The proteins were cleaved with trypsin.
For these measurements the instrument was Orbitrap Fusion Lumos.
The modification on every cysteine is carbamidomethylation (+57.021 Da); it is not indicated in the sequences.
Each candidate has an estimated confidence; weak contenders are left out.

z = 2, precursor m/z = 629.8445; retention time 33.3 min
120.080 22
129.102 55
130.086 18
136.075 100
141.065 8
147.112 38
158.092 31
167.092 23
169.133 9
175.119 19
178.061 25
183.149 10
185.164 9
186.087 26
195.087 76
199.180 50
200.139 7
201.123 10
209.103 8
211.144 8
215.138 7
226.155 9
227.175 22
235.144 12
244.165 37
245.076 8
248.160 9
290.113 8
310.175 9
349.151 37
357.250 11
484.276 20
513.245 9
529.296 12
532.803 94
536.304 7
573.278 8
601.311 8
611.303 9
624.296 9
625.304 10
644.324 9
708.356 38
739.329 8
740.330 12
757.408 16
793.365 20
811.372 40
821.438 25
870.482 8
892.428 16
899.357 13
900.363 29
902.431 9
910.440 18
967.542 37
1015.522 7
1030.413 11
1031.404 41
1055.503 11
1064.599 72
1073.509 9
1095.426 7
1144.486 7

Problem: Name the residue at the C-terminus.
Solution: Lysine, i.e. K.

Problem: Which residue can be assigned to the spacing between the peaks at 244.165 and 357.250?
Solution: The residue matching the gap of 113.085 is leucine or isoleucine (L/I), residue mass 113.084.

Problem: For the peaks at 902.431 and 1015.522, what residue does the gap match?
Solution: The spacing comes out at 113.091. That corresponds to leucine or isoleucine (L/I), residue mass 113.084.

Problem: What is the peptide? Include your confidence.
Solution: {"GHPPIIDGDLPK": "99%"}

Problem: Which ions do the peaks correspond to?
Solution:
* 129.102 = y1-H2O
* 130.086 = y1-NH3
* 147.112 = y1
* 167.092 = a2
* 195.087 = b2
* 226.155 = y2-H2O
* 244.165 = y2
* 357.250 = y3
* 484.276 = y9++
* 529.296 = y5
* 532.803 = y10++
* 536.304 = internal PPIID
* 611.303 = internal PIIDGD
* 644.324 = y6
* 757.408 = y7
* 902.431 = b9
* 967.542 = y9
* 1015.522 = b10
* 1064.599 = y10

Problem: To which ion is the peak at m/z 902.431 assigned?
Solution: The signal at m/z 902.431 is annotated b9: the first 9 residues (GHPPIIDGD), charge 1+.

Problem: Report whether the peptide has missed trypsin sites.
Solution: It has none.

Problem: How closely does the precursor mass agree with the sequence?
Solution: Calc. m/z 629.8431, error +2.2 ppm.

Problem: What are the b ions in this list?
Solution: b2, b9 and b10.